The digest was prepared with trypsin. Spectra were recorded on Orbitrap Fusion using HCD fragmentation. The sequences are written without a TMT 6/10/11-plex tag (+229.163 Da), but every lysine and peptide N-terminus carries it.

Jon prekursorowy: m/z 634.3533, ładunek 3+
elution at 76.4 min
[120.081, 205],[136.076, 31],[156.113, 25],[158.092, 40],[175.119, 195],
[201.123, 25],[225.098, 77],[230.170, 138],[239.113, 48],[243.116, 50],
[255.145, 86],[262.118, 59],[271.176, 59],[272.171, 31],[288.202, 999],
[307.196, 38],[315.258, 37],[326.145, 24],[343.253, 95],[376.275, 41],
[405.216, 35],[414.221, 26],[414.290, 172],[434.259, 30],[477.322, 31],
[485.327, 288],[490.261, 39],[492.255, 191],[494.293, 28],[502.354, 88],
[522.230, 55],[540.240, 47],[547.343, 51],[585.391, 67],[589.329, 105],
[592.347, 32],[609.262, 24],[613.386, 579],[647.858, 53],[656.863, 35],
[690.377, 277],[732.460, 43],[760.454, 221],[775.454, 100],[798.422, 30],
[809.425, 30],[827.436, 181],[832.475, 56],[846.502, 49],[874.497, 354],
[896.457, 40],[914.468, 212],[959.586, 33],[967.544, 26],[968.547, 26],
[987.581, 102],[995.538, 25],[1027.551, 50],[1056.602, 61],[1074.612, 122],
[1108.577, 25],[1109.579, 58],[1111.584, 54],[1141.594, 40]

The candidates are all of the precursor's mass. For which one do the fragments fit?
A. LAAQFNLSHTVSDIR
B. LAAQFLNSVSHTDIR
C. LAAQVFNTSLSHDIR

Answer: A

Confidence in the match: almost certain, 99%
Fragment assignments:
immonium F 120.081
y1-NH3 158.092
y1 175.119
int LS 201.123
int SH 225.098
cleaved tag 230.170
int HT 239.113
int FN 262.118
y2-NH3 271.176
y2 288.202
a1 315.258
int SHT 326.145
b1 343.253
y7-H2O++ 405.216
y7++ 414.221
b2 414.290
b3 485.327
y4 490.261
a4 585.391
y5 589.329
b4 613.386
b10-H2O++ 647.858
b10++ 656.863
y6 690.377
a5 732.460
b5 760.454
b13-H2O++ 798.422
y7-H2O 809.425
y7 827.436
a6 846.502
b6 874.497
y8-H2O 896.457
y8 914.468
a7 959.586
b7 987.581
y9 1027.551
b8-H2O 1056.602
b8 1074.612
y10 1141.594
Probably co-isolated: GFLIDGYPR (2+), giving y2 272.171, b2 434.259, y4 492.255, b3 547.343, b5 775.454, b6 832.475, b7 995.538